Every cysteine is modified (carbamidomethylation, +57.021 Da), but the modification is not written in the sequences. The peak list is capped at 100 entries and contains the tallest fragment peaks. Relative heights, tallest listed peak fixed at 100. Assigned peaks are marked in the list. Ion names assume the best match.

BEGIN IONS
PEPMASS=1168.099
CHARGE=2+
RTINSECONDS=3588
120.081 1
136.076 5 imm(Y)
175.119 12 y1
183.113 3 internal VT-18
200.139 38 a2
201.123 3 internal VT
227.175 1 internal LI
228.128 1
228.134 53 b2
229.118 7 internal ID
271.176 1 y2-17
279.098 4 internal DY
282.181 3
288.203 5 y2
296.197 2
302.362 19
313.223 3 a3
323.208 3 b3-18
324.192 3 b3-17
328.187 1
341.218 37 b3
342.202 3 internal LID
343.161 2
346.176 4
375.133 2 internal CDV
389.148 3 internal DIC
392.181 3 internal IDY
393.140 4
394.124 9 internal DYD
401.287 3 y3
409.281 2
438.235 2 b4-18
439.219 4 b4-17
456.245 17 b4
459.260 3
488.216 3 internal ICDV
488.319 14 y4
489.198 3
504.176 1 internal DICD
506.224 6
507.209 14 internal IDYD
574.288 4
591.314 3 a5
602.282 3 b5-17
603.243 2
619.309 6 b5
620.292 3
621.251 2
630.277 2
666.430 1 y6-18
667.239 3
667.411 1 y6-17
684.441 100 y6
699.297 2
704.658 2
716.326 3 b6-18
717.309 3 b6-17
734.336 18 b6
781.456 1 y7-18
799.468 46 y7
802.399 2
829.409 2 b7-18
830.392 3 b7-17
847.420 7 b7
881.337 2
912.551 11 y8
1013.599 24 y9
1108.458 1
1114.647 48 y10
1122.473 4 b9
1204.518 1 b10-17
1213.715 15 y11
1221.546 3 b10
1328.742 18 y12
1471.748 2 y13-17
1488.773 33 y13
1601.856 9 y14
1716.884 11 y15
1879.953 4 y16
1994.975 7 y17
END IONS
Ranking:
* NLIDYDICDVTTIDPVSLLR	0.99
Modified residues: only the fixed ones
Elemental formula: C102H167N25O35S
Theoretical neutral mass: 2334.1777 Da
Share of listed intensity explained: 89%
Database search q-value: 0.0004
Protein match: Large ribosomal subunit protein uL4 (rplD, Q5ZYP2)
Protein positions: 164-183
Measured neutral mass: 2334.183 Da
Residues the ladder does not order: N1-L2, P15-V16

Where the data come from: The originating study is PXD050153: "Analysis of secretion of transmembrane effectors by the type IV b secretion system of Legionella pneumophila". The analysed material came from Legionella pneumophila. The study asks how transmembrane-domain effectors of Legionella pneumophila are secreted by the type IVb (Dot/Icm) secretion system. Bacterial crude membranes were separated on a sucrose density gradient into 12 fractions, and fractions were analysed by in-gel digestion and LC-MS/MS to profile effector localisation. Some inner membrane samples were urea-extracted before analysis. The proteins were cleaved with trypsin. Mass spectrometer: Q Exactive. Fragmentation method: HCD.